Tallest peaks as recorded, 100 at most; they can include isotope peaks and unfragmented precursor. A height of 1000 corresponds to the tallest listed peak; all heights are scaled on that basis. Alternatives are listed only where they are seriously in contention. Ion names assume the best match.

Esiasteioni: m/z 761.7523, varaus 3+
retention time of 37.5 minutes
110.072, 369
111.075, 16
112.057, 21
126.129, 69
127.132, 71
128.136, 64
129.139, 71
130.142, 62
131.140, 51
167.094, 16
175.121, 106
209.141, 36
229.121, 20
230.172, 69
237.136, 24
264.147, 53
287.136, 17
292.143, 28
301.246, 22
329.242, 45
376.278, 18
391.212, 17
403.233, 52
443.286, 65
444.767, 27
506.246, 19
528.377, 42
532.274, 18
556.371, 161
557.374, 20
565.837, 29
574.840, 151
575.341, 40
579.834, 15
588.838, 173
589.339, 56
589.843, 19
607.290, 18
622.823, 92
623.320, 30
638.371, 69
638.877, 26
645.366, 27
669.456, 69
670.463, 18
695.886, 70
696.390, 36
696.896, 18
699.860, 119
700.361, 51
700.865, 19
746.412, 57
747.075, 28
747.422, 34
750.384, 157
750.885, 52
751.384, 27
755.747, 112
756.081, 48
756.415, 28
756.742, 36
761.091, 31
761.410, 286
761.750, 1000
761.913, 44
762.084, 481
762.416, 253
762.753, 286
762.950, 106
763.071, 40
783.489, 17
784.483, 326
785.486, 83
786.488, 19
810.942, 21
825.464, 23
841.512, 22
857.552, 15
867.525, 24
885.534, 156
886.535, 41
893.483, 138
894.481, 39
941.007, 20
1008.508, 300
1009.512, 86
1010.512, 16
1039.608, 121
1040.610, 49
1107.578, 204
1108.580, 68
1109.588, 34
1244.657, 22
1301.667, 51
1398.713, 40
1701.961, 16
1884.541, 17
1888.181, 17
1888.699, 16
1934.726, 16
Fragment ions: 175.121 [y1], 403.233 [y3], 532.274 [y4], 645.366 [y5], 746.412 [y6], 893.483 [y7], 1008.508 [y8], 1107.578 [y9], 622.823 [y10++], 1301.667 [y11], 1398.713 [y12], 699.860 [y12++], 750.384 [y13++], 329.242 [b1], 443.286 [b2], 556.371 [b3], 669.456 [b4], 784.483 [b5], 885.534 [b6], 1039.608 [b8], 588.838 [b9++], 638.371 [b10++], 695.886 [b11++], 941.007 [b15++], 287.136 [y2-NH3], 867.525 [b6-H2O], 579.834 [b9-H2O++], 810.942 [b13-H2O++], 301.246 [a1], 528.377 [a3], 755.747 [parent-H2O+++], 761.750 [parent+++], 209.141 [int. HV-CO], 229.121 [int. ID], 237.136 [int. HV], 292.143 [int. PGH], 391.212 [int. PGHV], 110.072 [immonium H], 230.172 [tag ion], 126.129 [reporter], 127.132 [reporter], 128.136 [reporter], 129.139 [reporter], 130.142 [reporter], 131.140 [reporter], 111.075 [immonium H isotope], 557.374 [b3 isotope], 589.339 [b9++ isotope], 589.843 [b9++ 2nd isotope], 623.320 [y10++ isotope], 638.877 [b10++ isotope], 670.463 [b4 isotope], 696.390 [b11++ isotope], 696.896 [b11++ 2nd isotope], 700.361 [y12++ isotope], 700.865 [y12++ 2nd isotope], 747.422 [y6 isotope], 750.885 [y13++ isotope], 751.384 [y13++ 2nd isotope], 756.081 [parent-H2O+++ isotope], 756.415 [parent-H2O+++ 2nd isotope], 756.742 [parent-H2O+++ 3rd isotope], 762.084 [parent+++ isotope], 762.416 [parent+++ 2nd isotope], 762.753 [parent+++ 3rd isotope], 785.486 [b5 isotope], 786.488 [b5 2nd isotope], 886.535 [b6 isotope], 894.481 [y7 isotope], 1009.512 [y8 isotope], 1010.512 [y8 2nd isotope], 1040.610 [b8 isotope], 1108.580 [y9 isotope], 1109.588 [y9 2nd isotope]
Possible peptides: {"(tmt)-VNIIDTPGHVDFTIEVER": "confident, 99%"}
Modifications: a TMT 6/10/11-plex tag on the N-terminus; Formula: C99[13C]4H164N25[15N]O32; Calculated monoisotopic mass: 2282.2110 Da; Share of listed intensity explained: 86%; Bond coverage: 16 of 17; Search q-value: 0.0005

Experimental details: The protease here was trypsin. Fragmentation by HCD.